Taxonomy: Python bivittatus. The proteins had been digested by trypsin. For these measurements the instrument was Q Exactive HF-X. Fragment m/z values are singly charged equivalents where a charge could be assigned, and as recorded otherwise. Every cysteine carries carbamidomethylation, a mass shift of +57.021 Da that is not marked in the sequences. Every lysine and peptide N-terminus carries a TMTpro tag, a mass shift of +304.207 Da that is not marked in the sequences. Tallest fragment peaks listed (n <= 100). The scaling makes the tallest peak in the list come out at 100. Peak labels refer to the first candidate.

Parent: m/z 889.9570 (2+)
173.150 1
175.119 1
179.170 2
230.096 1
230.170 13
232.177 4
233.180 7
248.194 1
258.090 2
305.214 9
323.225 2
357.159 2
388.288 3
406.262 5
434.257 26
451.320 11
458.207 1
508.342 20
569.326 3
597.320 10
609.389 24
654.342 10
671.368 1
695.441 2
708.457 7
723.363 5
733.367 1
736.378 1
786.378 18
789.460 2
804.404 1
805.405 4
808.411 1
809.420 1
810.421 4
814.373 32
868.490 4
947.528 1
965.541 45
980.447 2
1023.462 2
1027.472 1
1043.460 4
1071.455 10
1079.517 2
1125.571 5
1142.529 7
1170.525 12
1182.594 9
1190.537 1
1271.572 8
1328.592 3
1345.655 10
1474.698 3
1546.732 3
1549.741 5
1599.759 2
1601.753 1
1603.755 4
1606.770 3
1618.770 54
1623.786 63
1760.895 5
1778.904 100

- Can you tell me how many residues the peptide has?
  Its length is 10 residues.

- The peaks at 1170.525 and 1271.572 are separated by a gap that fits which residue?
  The step is 101.047; threonine (T) has residue mass 101.048 and matches it.

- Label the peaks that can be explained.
  451.320 y1, 508.342 y2, 609.389 y3, 708.457 y4, 868.490 y5, 965.541 y6, 1125.571 y7, 1182.594 y8, 1345.655 y9, 434.257 b1, 597.320 b2, 654.342 b3, 814.373 b4, 1071.455 b6, 1170.525 b7, 1271.572 b8, 1328.592 b9, 947.528 y6-H2O, 406.262 a1, 569.326 a2, 786.378 a4, 1043.460 a6, 1142.529 a7, 1778.904 prec, 230.096 int. CP-CO, 258.090 int. CP, 357.159 int. PCV, 458.207 int. PCVT, 305.214 cleaved tag

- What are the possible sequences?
  EYGCPCVTGK
Match confidence: 0.99

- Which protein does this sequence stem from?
  Elongation factor G, mitochondrial (GFM1, A0A9F2W9A9), residues 498 to 507.

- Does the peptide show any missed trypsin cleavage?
  No missed sites.

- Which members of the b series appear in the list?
  b1, b2, b3, b4, b6, b7, b8 and b9.

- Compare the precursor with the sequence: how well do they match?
  The m/z should be 889.9567 in theory, so the error is +0.4 ppm.